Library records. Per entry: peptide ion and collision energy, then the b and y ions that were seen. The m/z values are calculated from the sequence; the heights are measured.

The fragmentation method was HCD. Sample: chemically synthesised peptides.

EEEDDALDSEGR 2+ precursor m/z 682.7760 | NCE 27
175.119 2 y1
232.140 19 y2
259.092 22 b2
361.183 9 y3
374.185 1 y7++
388.135 4 b3
448.215 41 y4
503.162 2 b4
553.733 3 y10++
563.242 100 y5
618.189 2 b5
676.326 87 y6
689.226 5 b6
747.363 49 y7
802.310 1 b7
862.390 34 y8
977.417 44 y9
1106.460 50 y10

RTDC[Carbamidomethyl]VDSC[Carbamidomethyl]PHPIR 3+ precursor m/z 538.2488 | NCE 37
175.119 35 y1
258.156 3 b2
261.661 10 y4++
267.110 3 b4++
288.203 6 y2
310.187 18 y5++
316.645 5 b5++
373.183 27 b3
385.256 100 y3
390.203 10 y6++
417.674 4 b7++
433.719 5 y7++
522.315 25 y4
533.214 39 b4
619.367 90 y5
632.282 18 b5
747.309 63 b6
779.398 6 y6
834.341 27 b7
866.430 9 y7
981.457 9 y8
994.372 24 b8

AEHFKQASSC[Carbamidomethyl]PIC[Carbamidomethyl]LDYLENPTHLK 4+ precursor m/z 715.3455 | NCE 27
147.113 10 y1
201.087 4 b2
260.197 6 y2
298.182 5 y5++
338.146 10 b3
355.203 9 y6++
397.256 10 y3
419.725 4 y7++
450.222 4 b8++
485.214 4 b4
493.738 4 b9++
506.227 4 b13+++
557.798 5 y9++
571.627 4 y14+++
573.753 21 b10++
582.264 6 b15+++
595.356 42 y5
613.309 5 b5
615.312 4 y10++
622.280 7 b11++
678.822 35 b12++
709.399 53 y6
751.869 9 y12++
758.837 21 b13++
812.405 8 b7
815.379 10 b14++
838.442 52 y7
856.937 39 y14++
872.893 100 b15++
936.953 9 y15++
951.526 21 y8
954.424 28 b16++
980.469 6 y16++
986.469 5 b9
1010.966 6 b17++
1075.488 7 b18++
1114.589 8 y9
1146.500 8 b10
1229.616 10 y10

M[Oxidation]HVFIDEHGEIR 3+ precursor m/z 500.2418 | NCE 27
175.119 7 y1
285.102 42 b2
288.203 28 y2
306.167 42 y5++
370.688 71 y6++
384.170 32 b3
417.246 6 y3
428.201 16 y7++
474.267 72 y4
484.743 20 y8++
513.229 10 b8++
531.238 10 b4
541.740 3 b9++
558.278 73 y9++
606.261 13 b10++
607.812 100 y10++
611.326 19 y5
644.323 7 b5
662.803 2 b11++
676.341 21 y11++
740.369 7 y6
759.349 33 b6
855.396 19 y7
888.392 15 b7
968.480 11 y8
1115.548 5 y9

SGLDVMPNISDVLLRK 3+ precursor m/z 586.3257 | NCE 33
145.061 7 b2
147.113 2 y1
258.145 9 b3
265.195 1 y4++
303.214 3 y2
314.729 1 y5++
372.242 1 y6++
373.172 14 b4
415.758 1 y7++
416.298 3 y3
472.240 4 b5
472.300 1 y8++
529.322 3 y9++
529.382 5 y4
577.848 100 y10++
603.281 2 b6
628.450 8 y5
643.368 39 y11++
692.903 8 y12++
700.333 1 b7
743.477 6 y6
750.416 16 y13++
806.958 2 y14++
814.376 1 b8
830.509 22 y7
835.469 1 y15++
943.594 7 y8
1057.636 5 y9
1154.689 21 y10
1285.730 1 y11

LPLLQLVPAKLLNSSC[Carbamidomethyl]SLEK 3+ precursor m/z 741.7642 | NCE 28
147.113 17 y1
211.144 54 b2
276.155 9 y2
324.228 61 b3
437.312 35 b4
565.371 49 b5
593.900 28 b11++
639.840 7 y11++
675.358 17 y12++
678.455 24 b6
723.334 23 y6
723.885 100 y13++
773.419 80 y14++
777.523 55 b7
810.366 37 y7
829.961 61 y15++
893.990 82 y16++
924.409 66 y8
945.613 10 b9
950.532 60 y17++
1007.074 42 y18++
1037.493 37 y9
1055.601 11 y19++
1150.577 18 y10

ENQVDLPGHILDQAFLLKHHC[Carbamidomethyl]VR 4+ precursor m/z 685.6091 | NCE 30
175.119 4 y1
244.093 9 b2
286.142 2 y4++
354.672 8 y5++
372.151 9 b3
434.218 4 y3
471.220 3 b4
475.261 4 y7++
571.277 7 y4
605.337 7 y9++
629.677 13 y15+++
640.856 6 y10++
648.684 5 y16+++
681.035 100 y17+++
704.885 5 y11++
708.336 16 y5
718.730 23 y18+++
757.072 40 y19+++
762.399 14 y12++
769.406 2 b20+++
790.095 20 y20+++
818.941 22 y13++
832.781 2 y21+++
836.431 8 y6
875.483 16 y14++
944.012 3 y15++
949.515 4 y7
972.523 6 y16++
1021.049 15 y17++